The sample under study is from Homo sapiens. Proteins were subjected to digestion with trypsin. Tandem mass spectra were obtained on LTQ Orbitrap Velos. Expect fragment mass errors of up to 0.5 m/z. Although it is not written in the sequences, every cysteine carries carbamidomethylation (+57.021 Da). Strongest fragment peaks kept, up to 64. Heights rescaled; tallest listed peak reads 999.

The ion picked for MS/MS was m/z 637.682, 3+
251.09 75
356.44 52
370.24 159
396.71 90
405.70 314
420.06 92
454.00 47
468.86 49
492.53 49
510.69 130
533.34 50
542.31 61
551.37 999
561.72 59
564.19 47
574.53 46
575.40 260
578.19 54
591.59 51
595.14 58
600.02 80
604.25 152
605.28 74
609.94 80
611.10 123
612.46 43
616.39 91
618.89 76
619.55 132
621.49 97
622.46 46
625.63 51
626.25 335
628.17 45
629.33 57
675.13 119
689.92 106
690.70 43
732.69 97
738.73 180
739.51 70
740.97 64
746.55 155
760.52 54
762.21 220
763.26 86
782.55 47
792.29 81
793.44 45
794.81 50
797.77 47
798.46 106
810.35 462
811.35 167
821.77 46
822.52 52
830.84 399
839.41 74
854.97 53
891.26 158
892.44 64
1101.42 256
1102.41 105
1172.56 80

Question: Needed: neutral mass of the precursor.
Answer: A neutral mass of 1910.024 Da follows from (m/z − 1.00728) × 3.

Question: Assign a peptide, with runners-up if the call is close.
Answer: LHHTHIAPLESAAIWSK [0.99]

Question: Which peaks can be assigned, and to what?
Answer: 420.06 -> y_3 | 533.34 -> y_4 | 604.25 -> y_5 | 675.13 -> y_6 | 762.21 -> y_7 | 891.26 -> y_8 | 1101.42 -> y_10 | 551.37 -> y_10++ | 1172.56 -> y_11 | 830.84 -> y_15++ | 251.09 -> b_2 | 626.25 -> b_5 | 370.24 -> b_6++ | 810.35 -> b_7 | 405.70 -> b_7++ | 510.69 -> b_9++ | 575.40 -> b_10++ | 618.89 -> b_11++ | 689.92 -> b_13++ | 746.55 -> b_14++ | 839.41 -> b_15++ | 792.29 -> b_7-H2O | 609.94 -> b_11-H2O++ | 605.28 -> y_5 iso1 | 763.26 -> y_7 iso1 | 793.44 -> b_7-H2O iso1 | 811.35 -> b_7 iso1 | 892.44 -> y_8 iso1 | 1102.41 -> y_10 iso1

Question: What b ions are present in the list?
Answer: b2, b5, b6, b7, b9, b10, b11, b13, b14 and b15.